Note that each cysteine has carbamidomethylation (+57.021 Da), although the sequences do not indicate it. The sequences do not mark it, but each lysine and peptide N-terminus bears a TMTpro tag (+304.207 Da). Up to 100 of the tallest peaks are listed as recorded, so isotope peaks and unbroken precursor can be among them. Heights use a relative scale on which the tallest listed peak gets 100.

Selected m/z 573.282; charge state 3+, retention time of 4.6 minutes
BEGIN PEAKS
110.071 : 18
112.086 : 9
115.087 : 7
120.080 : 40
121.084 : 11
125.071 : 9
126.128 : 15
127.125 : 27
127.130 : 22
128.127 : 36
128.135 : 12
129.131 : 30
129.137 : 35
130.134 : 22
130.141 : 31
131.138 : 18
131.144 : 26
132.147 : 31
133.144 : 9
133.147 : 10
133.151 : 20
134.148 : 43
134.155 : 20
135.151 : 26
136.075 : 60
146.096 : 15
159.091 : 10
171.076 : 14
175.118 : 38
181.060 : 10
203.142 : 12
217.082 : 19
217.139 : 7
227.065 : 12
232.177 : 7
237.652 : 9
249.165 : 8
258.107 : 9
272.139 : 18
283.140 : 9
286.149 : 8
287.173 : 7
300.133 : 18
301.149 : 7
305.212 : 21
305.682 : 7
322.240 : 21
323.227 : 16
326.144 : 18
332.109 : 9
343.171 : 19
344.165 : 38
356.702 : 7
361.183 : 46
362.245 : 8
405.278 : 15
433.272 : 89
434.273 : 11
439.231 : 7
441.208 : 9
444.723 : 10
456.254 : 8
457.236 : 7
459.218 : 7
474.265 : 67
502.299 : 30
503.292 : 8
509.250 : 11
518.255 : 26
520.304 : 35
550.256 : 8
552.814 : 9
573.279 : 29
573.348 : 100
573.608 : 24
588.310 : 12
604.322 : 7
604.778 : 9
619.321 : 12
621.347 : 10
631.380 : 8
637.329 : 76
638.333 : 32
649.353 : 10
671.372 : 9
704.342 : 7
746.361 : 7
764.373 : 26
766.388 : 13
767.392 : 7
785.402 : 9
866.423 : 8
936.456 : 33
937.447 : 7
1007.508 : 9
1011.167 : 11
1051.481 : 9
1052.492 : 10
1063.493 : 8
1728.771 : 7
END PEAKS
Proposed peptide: not identified

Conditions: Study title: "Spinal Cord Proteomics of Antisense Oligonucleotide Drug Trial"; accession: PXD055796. Sample from Homo sapiens. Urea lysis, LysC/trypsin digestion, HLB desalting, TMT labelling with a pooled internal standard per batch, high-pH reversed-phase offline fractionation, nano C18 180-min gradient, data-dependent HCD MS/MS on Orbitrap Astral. Recorded for this sample: run type: fraction series; material: spinal cord tissue; extract: high-pH reversed-phase peptide fraction; fraction: 43. Protein cleavage by trypsin. The spectra come from Orbitrap Astral, and fragmentation was by HCD.